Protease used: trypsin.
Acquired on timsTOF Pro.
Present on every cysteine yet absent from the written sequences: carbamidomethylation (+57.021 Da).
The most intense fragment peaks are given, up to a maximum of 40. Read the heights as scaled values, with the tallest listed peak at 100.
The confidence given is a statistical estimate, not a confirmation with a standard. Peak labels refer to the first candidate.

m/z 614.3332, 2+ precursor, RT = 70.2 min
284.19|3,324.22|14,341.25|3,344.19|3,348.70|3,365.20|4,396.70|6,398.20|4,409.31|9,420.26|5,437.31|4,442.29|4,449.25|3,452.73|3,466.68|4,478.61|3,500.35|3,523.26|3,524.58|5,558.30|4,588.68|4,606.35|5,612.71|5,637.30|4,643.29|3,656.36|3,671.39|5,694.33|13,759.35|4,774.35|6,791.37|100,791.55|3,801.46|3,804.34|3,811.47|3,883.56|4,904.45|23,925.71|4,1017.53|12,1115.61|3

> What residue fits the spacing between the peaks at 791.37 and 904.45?
That is a gap of 113.08, so it matches leucine or isoleucine (L/I) (residue mass 113.08).

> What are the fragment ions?
- 324.22: b3
- 409.31: a4
- 437.31: b4
- 452.73: y8 2+
- 523.26: y4
- 637.30: y5
- 694.33: y6
- 774.35: y7-NH3
- 791.37: y7
- 904.45: y8
- 1017.53: y9

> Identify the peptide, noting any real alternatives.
{"LPLLPGNSFNR": "90%"}

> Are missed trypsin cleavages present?
None present.

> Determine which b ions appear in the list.
b3 and b4.